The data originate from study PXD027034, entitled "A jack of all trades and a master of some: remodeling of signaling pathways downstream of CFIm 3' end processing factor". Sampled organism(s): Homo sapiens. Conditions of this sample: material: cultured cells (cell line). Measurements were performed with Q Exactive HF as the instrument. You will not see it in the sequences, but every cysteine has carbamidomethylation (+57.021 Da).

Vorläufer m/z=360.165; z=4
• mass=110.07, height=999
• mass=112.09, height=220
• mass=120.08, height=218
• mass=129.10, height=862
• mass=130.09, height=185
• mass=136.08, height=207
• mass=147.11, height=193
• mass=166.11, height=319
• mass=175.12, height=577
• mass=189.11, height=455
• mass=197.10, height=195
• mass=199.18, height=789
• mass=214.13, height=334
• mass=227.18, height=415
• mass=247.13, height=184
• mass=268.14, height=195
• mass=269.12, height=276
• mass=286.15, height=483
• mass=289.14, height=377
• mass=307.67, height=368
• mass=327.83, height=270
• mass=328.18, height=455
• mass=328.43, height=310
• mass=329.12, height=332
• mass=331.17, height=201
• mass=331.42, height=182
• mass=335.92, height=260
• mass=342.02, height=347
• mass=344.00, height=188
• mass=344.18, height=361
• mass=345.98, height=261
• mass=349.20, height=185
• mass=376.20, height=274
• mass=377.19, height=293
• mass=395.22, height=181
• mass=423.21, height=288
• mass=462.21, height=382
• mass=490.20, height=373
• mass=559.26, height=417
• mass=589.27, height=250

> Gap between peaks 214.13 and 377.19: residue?
Between the peaks lies a gap of 163.06, matching tyrosine (Y), for which the residue mass is 163.06.

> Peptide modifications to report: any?
Yes, the peptide carries phosphorylation on S7.

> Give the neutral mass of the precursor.
Computed: 1436.631 Da. Method: (m/z − 1.00728) × 4.

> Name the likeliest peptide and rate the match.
{"GRYPDHS(ph)VDRR": 0.99}

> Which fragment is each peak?
ion	m/z
immonium H	110.07
immonium R-NH3	112.09
immonium Y	136.08
y2²⁺	166.11
y1	175.12
b2-NH3	197.10
b2	214.13
y5-H3PO4²⁺	307.67
a3	349.20
y6-H3PO4²⁺	376.20
b3	377.19
b5	589.27

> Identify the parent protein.
Scaffold attachment factor B1 (SAFB, Q15424), residues 755 to 765.

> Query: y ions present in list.
y1 and y2.